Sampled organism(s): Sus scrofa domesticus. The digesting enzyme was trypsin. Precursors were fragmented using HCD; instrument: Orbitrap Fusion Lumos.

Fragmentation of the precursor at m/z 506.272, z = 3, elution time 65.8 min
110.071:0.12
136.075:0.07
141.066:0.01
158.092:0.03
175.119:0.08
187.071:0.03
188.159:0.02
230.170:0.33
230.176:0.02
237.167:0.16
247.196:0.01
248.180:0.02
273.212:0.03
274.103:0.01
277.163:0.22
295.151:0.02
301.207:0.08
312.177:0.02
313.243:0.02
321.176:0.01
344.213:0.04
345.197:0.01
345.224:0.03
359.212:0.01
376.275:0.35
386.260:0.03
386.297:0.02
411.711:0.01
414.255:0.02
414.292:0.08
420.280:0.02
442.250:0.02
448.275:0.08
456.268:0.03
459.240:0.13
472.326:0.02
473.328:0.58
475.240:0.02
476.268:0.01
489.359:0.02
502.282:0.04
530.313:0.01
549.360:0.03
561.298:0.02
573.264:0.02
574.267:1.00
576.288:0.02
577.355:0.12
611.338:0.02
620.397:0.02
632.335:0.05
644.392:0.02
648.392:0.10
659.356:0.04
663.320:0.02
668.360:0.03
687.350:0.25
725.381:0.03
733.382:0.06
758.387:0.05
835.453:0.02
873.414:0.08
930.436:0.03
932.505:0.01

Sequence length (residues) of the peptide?
Length: 10 residues.

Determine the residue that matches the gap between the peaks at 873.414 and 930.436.
Between the peaks lies a gap of 57.022, matching glycine (G), for which the residue mass is 57.021.

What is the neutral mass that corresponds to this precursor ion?
Mass (neutral) 1515.794 Da, computed as (m/z − 1.00728) × 3.

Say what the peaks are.
187.071 (int(AD)), 230.170 (whole tag), 237.167 (y2^2+), 344.213 (b1), 376.275 (y1), 459.240 (b2), 473.328 (y2), 574.267 (b3), 644.392 (y4), 659.356 (a4), 687.350 (b4), 758.387 (b5), 873.414 (b6), 930.436 (b7)

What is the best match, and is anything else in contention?
[TMT6plex]-NDDIADGNPK[TMT6plex]
Posterior probability: 99%